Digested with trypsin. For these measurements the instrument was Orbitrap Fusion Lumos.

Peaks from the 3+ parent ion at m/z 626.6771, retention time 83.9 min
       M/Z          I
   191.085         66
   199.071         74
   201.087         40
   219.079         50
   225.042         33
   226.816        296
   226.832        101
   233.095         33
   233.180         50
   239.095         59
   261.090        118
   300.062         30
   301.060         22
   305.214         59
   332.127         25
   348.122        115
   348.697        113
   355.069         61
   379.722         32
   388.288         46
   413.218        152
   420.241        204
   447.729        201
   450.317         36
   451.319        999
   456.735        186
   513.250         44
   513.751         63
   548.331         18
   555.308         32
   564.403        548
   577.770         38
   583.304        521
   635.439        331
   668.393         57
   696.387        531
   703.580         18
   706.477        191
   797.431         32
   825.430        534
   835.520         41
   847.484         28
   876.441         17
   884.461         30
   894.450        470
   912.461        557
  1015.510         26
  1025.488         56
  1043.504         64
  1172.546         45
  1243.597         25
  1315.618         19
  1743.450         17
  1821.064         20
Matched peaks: 451.32 is y(1) +K[TMTpro]; 564.40 is y(2) +L; 635.44 is y(3) +A; 706.48 is y(4) +A; 835.52 is y(5) +E; 420.24 is b(1) +[TMTpro]-D; 583.30 is b(2) +Y; 696.39 is b(3) +I; 825.43 is b(4) +E; 912.46 is b(5) +S; 1043.50 is b(6) +M; 1172.55 is b(7) +E; 894.45 is b(5)-H2O; 1025.49 is b(6)-H2O; 555.31 is a(2); 668.39 is a(3); 797.43 is a(4); 884.46 is a(5); 1015.51 is a(6); 191.09 is int(SM-CO); 201.09 is int(EA); 219.08 is int(SM); 233.10 is int(ME-CO); 261.09 is int(ME); 332.13 is int(MEA); 348.12 is int(ESM); 305.21 is cleaved tag
Possible sequences:
1) [TMTpro]-DYIESMEAALK[TMTpro] [firm]
Calculated monoisotopic mass: 1877.0101 Da